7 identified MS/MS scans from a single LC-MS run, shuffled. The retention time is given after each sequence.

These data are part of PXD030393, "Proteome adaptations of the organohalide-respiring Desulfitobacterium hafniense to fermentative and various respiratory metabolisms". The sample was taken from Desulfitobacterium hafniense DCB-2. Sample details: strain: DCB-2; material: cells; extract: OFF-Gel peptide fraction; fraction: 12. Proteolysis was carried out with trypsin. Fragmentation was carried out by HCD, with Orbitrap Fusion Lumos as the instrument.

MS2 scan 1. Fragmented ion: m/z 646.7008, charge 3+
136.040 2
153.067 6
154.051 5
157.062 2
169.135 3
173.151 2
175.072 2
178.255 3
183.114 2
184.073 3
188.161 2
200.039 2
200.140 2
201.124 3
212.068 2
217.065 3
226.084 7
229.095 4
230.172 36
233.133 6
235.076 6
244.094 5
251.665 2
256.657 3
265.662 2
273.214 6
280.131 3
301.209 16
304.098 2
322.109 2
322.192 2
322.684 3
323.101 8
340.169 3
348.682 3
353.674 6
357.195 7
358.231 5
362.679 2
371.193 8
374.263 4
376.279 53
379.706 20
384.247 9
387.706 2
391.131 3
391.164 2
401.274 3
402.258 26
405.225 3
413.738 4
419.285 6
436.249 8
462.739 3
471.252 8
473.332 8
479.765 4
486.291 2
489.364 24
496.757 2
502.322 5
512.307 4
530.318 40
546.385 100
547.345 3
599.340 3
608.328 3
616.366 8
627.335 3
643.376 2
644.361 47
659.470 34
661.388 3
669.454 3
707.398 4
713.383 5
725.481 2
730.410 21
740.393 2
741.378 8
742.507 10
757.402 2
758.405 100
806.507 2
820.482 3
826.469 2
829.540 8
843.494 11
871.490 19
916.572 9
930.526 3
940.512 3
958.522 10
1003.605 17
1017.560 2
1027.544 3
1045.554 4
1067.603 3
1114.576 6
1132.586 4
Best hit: [TMT6plex]-ATQNNISSSM[Oxidation]IGLK[TMT6plex], probability 99%
What each peak is:
157.06 int SS-H2O
175.07 int SS
183.11 int IS-H2O
201.12 int IS
217.07 int SM[Oxidation]-H2O
229.10 int NN
230.17 intact tag
235.08 int SM[Oxidation]
273.21 a1
301.21 b1
304.10 int SSM[Oxidation]-H2O
322.11 int SSM[Oxidation]
374.26 a2
376.28 y1
384.25 b2-H2O
402.26 b2
489.36 y2
502.32 a3
512.31 b3-H2O
530.32 b3
546.39 y3
616.37 a4
627.34 b4-NH3
644.36 b4
659.47 y4
730.41 a5
740.39 b5-H2O
741.38 b5-NH3
742.51 y5-CH4SO
758.41 b5
806.51 y5
829.54 y6-CH4SO
843.49 a6
871.49 b6
916.57 y7-CH4SO
930.53 a7
940.51 b7-H2O
958.52 b7
1003.61 y8-CH4SO
1017.56 a8
1027.54 b8-H2O
1045.55 b8
1067.60 y8
1114.58 b9-H2O
1132.59 b9
RT (min): 75.4

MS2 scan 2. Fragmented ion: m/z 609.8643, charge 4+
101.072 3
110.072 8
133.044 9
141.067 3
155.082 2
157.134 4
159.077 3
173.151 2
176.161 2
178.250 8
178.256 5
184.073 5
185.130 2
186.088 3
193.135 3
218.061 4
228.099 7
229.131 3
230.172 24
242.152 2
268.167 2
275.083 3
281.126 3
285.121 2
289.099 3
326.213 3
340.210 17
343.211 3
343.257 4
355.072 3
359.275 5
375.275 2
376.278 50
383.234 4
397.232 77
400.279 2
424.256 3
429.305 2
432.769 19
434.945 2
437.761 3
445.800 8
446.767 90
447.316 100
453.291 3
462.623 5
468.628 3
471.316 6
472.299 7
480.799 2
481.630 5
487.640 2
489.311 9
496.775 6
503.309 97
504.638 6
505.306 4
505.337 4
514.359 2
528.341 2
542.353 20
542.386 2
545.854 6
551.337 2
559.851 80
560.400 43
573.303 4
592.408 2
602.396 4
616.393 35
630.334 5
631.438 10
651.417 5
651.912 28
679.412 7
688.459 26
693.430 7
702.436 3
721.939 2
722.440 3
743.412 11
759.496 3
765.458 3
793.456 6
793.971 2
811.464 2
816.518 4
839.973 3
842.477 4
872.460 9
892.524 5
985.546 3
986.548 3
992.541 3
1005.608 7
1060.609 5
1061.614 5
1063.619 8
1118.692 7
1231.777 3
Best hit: [TMT6plex]-GLAAHNVLLLATGC[Carbamidomethyl]GAGALAK[TMT6plex], probability 99%
What each peak is:
110.07 Imm-H
133.04 Imm-C(cam)
141.07 int TG-H2O
157.13 int LA-CO
159.08 int TG
185.13 int LA
186.09 int GAG
218.06 int GC[Carbamidomethyl]
230.17 intact tag
242.15 int GAL
275.08 int GC[Carbamidomethyl]G
289.10 int C[Carbamidomethyl]GA
340.21 b5++
376.28 y1
397.23 b6++
400.28 b2
429.31 y2-H2O
437.76 b7-H2O++
446.77 b7++
447.32 y2
471.32 b3
503.31 b8++
514.36 a4
542.35 b4
542.39 y3-H2O
551.34 b9-NH3++
559.85 b9++
560.40 y3
616.39 b10++
631.44 y4
651.42 a5
651.91 b11++
679.41 b5
688.46 y5
693.43 b12-H2O++
702.44 b12++
721.94 b13-H2O++
722.44 b13-NH3++
759.50 y6
765.46 a6
793.46 b6
816.52 y7
892.52 b7
1005.61 b8
1118.69 b9
1231.78 b10
RT (min): 102.3

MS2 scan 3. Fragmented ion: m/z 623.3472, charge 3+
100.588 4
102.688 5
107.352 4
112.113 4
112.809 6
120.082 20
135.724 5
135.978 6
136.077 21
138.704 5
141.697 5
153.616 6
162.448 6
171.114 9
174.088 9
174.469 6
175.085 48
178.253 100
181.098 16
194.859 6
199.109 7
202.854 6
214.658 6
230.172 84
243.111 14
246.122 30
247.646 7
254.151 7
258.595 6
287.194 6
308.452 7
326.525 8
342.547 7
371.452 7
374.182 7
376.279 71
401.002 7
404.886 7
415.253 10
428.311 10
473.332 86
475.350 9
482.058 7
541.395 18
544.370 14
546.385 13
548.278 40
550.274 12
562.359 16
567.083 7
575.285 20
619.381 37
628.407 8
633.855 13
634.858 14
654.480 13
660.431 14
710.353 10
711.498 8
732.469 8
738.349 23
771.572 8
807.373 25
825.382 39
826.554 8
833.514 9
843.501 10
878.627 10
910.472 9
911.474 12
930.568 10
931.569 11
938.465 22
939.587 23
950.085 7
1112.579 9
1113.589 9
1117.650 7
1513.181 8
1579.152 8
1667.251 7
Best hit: [TMT6plex]-GQC[Carbamidomethyl]YSIPTLGWK[TMT6plex], probability 99%
What each peak is:
136.08 Imm-Y
230.17 intact tag
287.19 b1
376.28 y1
415.25 b2
562.36 y2
575.29 b3
619.38 y3
710.35 a4
732.47 y4
738.35 b4
807.37 b5-H2O
825.38 b5
833.51 y5
910.47 a6
930.57 y6
931.57 y6 iso1
938.47 b6
RT (min): 101.0

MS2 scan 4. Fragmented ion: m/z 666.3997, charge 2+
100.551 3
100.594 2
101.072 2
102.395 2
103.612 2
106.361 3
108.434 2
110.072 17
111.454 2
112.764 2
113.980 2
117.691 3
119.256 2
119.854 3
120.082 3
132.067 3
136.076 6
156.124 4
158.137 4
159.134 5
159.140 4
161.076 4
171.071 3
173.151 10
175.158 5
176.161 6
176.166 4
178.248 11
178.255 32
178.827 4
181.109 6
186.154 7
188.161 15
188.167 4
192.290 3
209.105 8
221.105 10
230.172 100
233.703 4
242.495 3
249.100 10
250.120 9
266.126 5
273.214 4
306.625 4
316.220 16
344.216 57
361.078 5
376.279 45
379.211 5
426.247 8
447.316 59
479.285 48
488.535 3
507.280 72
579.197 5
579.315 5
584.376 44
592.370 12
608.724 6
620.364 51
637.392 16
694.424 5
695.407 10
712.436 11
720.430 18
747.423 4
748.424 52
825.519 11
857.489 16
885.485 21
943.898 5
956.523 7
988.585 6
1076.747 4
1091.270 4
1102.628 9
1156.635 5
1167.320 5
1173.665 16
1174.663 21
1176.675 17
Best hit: [TMT6plex]-NYLQHAK[TMT6plex], probability 99%
What each peak is:
101.07 Imm-Q
110.07 Imm-H
136.08 Imm-Y
181.11 int HA-CO
209.11 int HA
230.17 intact tag
266.13 int QH
316.22 a1
344.22 b1
376.28 y1
379.21 int LQH
447.32 y2
479.29 a2
507.28 b2
584.38 y3
592.37 a3
620.36 b3
694.42 y4-H2O
695.41 y4-NH3
712.44 y4
720.43 a4
748.42 b4
825.52 y5
857.49 a5
885.49 b5
956.52 b6
988.59 y6
RT (min): 57.5

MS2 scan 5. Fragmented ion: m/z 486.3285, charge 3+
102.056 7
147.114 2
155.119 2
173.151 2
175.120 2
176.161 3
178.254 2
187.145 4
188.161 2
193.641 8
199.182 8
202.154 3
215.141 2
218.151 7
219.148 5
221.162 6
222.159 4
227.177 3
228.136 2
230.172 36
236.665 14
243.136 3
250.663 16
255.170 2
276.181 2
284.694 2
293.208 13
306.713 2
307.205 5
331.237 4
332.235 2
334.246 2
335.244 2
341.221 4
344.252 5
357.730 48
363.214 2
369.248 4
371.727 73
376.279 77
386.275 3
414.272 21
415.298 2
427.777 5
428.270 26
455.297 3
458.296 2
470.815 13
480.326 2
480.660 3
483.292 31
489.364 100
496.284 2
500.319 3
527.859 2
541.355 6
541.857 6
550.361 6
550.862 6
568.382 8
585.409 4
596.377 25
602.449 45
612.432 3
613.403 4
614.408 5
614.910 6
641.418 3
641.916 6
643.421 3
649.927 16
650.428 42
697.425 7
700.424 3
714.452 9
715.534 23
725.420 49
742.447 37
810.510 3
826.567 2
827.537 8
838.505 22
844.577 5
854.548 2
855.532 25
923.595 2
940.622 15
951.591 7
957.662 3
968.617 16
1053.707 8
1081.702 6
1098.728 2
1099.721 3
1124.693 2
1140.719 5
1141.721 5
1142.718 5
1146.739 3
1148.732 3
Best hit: [TMT6plex]-RNLELLLK[TMT6plex], probability 99%
What each peak is:
102.06 Imm-E
193.64 b1++
199.18 int LL-CO
215.14 int LE-CO
227.18 int LL
228.14 int NL
230.17 intact tag
243.14 int LE
250.66 b2++
307.21 b3++
363.21 b4-NH3++
371.73 b4++
376.28 y1
386.28 b1
428.27 b5++
480.33 precursor-H2O+++
480.66 precursor-H2O+++ iso1
483.29 b2-NH3
489.36 y2
500.32 b2
541.36 b7++
541.86 b7++ iso1
585.41 a3
596.38 b3-NH3
602.45 y3
613.40 b3
714.45 a4
715.53 y4
725.42 b4-NH3
742.45 b4
826.57 y5-H2O
827.54 a5
838.51 b5-NH3
844.58 y5
855.53 b5
940.62 a6
951.59 b6-NH3
957.66 y6
968.62 b6
1053.71 a7
1081.70 b7
RT (min): 88.0

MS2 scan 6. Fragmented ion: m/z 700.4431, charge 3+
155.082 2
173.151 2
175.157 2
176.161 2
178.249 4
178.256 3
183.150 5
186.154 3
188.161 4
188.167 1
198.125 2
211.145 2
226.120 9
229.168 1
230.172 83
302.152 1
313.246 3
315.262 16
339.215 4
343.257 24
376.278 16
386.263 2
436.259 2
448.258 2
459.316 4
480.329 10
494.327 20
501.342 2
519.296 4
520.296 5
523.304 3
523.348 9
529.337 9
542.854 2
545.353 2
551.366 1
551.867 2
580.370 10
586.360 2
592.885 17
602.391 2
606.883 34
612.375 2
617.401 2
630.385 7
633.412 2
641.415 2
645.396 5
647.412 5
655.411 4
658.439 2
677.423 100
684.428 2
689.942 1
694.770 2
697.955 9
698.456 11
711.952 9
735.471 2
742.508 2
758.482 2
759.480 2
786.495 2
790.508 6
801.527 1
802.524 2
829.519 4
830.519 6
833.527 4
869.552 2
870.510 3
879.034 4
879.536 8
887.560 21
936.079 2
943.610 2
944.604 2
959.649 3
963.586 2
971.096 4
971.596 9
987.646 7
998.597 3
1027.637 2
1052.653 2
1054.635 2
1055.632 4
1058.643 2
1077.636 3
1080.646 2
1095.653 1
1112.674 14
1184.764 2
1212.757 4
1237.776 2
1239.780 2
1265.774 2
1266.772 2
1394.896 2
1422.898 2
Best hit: [TMT6plex]-IWTK[TMT6plex]PQPLPGFK[TMT6plex], probability 99%
What each peak is:
155.08 int PG
183.15 int PL-CO
198.13 int PQ-CO
211.15 int PL
226.12 int PQ
230.17 intact tag
302.15 int PGF
315.26 a1
339.22 y4++
343.26 b1
376.28 y1
436.26 int PQPL
459.32 int TK[TMT6plex]
494.33 b4++
501.34 a2
523.35 y2
529.34 b2
542.85 b5++
580.37 y3
586.36 y11+++
602.39 a3
606.88 b6++
612.38 b3-H2O
630.39 b3
645.40 int WTK[TMT6plex]
655.41 b7++
677.42 y4
684.43 int TK[TMT6plex]PQ
694.77 precursor-NH3+++
711.95 b8++
735.47 y9++
790.51 y5
879.03 y11++
879.54 y11++ iso1
887.56 y6
959.65 a4
987.65 b4
998.60 y7-NH3
1095.65 y8-NH3
1112.67 y8
1184.76 a6
1212.76 b6
1394.90 a8
1422.90 b8
RT (min): 98.8

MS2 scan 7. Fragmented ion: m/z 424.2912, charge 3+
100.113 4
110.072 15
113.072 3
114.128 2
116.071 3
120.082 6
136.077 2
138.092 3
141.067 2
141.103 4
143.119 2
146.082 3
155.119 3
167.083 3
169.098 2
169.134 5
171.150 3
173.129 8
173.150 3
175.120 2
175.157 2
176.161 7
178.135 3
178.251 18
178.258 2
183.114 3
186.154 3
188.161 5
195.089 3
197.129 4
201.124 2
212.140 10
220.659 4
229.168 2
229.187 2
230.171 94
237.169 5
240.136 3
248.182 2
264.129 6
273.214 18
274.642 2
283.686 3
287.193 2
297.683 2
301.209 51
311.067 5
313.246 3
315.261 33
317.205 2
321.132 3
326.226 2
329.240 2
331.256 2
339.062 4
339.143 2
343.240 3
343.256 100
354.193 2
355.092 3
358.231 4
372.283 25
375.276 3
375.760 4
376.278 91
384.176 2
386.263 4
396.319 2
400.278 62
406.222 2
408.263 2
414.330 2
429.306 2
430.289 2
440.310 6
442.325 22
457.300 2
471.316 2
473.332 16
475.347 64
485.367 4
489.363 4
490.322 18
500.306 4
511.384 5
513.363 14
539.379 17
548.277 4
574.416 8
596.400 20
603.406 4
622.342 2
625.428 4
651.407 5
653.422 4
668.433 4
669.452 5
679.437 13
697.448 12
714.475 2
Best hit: [TMT6plex]-IPVGTVVK[TMT6plex], probability 99%
What each peak is:
230.17 intact tag
315.26 a1
343.26 b1
358.23 y5-NH3++
376.28 y1
440.31 b2
475.35 y2
511.38 a3
539.38 b3
574.42 y3
596.40 b4
669.45 a5
679.44 b5-H2O
697.45 b5
714.48 y5-H2O
RT (min): 86.7